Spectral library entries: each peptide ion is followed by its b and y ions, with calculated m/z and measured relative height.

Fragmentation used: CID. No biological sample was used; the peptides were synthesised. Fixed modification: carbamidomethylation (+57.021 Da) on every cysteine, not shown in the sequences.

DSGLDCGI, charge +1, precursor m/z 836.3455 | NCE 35
721.319;28 "y7"
705.251;33 "b7"
648.229;100 "b6"
634.286;62 "y6"
577.265;21 "y5"
488.199;4 "b5"
464.181;90 "y4"
373.172;11 "b4"
349.154;9 "y3"
260.088;1 "b3"

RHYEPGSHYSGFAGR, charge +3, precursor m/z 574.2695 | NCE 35
1264.571;1 "y12"
1135.528;2 "y11"
1038.475;1 "y10"
964.438;5 "b8"
894.422;3 "y8"
827.379;12 "b7"
782.850;7 "y14 2+"
773.845;3 "b14 2+"
757.363;37 "y7"
745.334;5 "b13 2+"
740.347;11 "b6"
714.321;4 "y13 2+"
709.815;7 "b12 2+"
683.326;2 "b5"
636.281;6 "b11 2+"
632.789;2 "y12 2+"
607.771;7 "b10 2+"
594.299;52 "y6"
586.273;47 "b4"
568.268;100 "y11 2+"
564.255;62 "b9 2+"
507.267;20 "y5"
491.230;8 "y9 2+"
482.723;49 "b8 2+"
457.231;5 "b3"
450.246;10 "y4"
447.714;17 "y8 2+"
414.193;3 "b7 2+"
379.185;2 "y7 2+"
342.167;2 "b5 2+"
303.178;2 "y3"
297.653;1 "y6 2+"
294.167;5 "b2"
293.640;3 "b4 2+"
254.137;1 "y5 2+"
232.140;1 "y2"
229.119;1 "b3 2+"
175.119;3 "y1"

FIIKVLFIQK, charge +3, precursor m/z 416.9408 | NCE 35
974.644;1 "b8"
875.571;1 "y7"
861.560;1 "b7"
747.476;7 "y6"
714.491;4 "b6"
648.408;4 "y5"
601.407;5 "b5"
551.855;21 "b9 2+"
551.373;21 "y9 2+"
535.324;17 "y4"
502.339;2 "b4"
494.831;100 "y8 2+"
438.289;6 "y7 2+"
431.283;2 "b7 2+"
388.255;12 "y3"
374.244;4 "b3"
374.242;4 "y6 2+"
357.749;5 "b6 2+"
324.708;3 "y5 2+"
301.207;2 "b5 2+"
275.171;3 "y2"
268.166;4 "y4 2+"
261.160;27 "b2"
194.631;1 "y3 2+"
147.113;3 "y1"
138.089;1 "y2 2+"

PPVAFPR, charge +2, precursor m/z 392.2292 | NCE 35
686.398;25 "y6"
609.340;1 "b6"
589.346;16 "y5"
512.287;2 "b5"
490.277;24 "y4"
419.240;6 "y3"
365.218;2 "b4"
343.703;100 "y6 2+"
295.176;2 "y5 2+"
294.181;3 "b3"
272.172;2 "y2"
195.113;2 "b2"
175.119;1 "y1"